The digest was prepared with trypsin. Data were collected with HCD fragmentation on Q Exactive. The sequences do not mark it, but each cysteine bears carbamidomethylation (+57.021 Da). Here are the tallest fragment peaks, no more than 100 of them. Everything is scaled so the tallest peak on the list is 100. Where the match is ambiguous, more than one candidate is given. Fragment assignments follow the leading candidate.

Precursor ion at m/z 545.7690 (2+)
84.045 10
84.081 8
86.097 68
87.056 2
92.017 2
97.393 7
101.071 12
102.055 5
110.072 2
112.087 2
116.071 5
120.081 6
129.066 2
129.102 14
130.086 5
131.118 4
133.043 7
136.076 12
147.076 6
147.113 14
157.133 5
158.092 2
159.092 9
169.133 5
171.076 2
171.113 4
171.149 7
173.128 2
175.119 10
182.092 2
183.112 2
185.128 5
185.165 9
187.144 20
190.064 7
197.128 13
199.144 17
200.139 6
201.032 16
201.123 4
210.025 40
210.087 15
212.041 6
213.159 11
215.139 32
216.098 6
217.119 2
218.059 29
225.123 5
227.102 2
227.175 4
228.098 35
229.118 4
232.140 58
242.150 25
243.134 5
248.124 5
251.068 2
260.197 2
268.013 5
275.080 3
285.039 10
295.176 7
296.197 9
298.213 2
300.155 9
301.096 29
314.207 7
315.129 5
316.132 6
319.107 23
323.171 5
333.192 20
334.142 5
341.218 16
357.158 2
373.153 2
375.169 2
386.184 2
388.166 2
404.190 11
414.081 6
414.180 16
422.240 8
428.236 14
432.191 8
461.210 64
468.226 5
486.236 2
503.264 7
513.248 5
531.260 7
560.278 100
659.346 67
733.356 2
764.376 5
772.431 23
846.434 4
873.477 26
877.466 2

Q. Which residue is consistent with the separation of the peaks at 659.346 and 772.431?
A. The residue mass of leucine or isoleucine (L/I) is 113.084, which matches the gap of 113.085.

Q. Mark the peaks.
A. 175.119 is y1 | 232.140 is y2 | 404.190 is y4 | 461.210 is y5 | 560.278 is y6 | 659.346 is y7 | 772.431 is y8 | 873.477 is y9 | 218.059 is b2 | 319.107 is b3 | 432.191 is b4 | 531.260 is b5 | 158.092 is y1-17 | 428.236 is y9-18(2+) | 301.096 is b3-18 | 414.180 is b4-18 | 513.248 is b5-18 | 190.064 is a2 | 503.264 is a5 | 171.149 is int. VV-28 | 185.165 is int. LV-28 | 187.144 is int. TL-28 | 197.128 is int. TL-18 | 199.144 is int. VV | 213.159 is int. LV | 215.139 is int. TL | 296.197 is int. TLV-18 | 314.207 is int. TLV | 357.158 is int. CTL-18 | 375.169 is int. CTL | 86.097 is immonium L/I | 112.087 is immonium R-17 | 133.043 is immonium C(cam)

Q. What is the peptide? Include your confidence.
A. GCTLVVGGDGR
Estimated confidence: 99%